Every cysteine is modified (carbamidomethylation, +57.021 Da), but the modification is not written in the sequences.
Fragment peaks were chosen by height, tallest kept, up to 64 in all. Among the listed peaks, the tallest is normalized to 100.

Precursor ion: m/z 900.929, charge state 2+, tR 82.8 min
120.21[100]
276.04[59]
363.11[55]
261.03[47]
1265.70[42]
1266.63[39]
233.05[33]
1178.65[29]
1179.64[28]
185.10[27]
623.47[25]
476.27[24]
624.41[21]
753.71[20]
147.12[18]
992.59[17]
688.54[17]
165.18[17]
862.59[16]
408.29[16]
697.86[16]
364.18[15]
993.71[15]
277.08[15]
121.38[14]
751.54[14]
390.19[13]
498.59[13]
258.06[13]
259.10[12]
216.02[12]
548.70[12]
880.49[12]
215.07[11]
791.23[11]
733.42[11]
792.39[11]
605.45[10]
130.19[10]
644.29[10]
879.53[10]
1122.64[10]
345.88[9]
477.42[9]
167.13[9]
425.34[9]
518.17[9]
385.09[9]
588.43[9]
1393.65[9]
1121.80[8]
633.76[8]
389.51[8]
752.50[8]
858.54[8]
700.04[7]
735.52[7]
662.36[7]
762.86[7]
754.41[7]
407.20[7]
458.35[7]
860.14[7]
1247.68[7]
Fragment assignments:
147.12 y1 +K
276.04 y2 +E
363.11 y3 +S
476.27 y4 +L
623.47 y5 +F
751.54 y6 +Q
879.53 y7 +Q
992.59 y8 +L
1121.80 y9 +E
1265.70 y11 +SG
1393.65 y12 +Q
261.03 b2 +EM
408.29 b3 +F
130.19 y1-NH3
458.35 y4-H2O
733.42 y6-H2O
1247.68 y11-H2O
390.19 b3-H2O
518.17 b4-H2O
662.36 b6-H2O
791.23 b7-H2O
233.05 a2
605.45 y5-H2O or b5-H2O
1178.65 y10 or b10
120.21 imm(F)
364.18 y3 13C
477.42 y4 13C
752.50 y6 13C
1266.63 y11 13C
Possible peptides:
* EMFQSGELQQFLSEK (confidence 0.99)
Modifications: none | Monoisotopic mass: 1799.8400 Da | Intensity explained: 60% | Backbone bonds with an ion: 12 of 14 | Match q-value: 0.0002 | Protein match: Glutaredoxin (grxD, A0A1P8QLX2) | Protein positions: 89-103 | Species: Methylorubrum extorquens | Precursor neutral mass: 1799.843 Da | Residues whose order the peaks leave open: E1-M2, S5-G6

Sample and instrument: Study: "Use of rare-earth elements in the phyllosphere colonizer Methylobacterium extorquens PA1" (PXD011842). The sample was obtained from Methylorubrum extorquens PA1. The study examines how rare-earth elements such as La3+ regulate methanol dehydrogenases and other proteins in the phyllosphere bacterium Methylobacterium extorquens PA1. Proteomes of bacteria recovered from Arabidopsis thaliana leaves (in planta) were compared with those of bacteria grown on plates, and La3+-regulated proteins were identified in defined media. The sample: strain: PA1; material: bacterial cells. Peptides were generated by digestion with trypsin. The measurements used Orbitrap Fusion as the mass spectrometer and HCD for fragmentation. Fragment masses are of low resolution, good to about 0.5 m/z.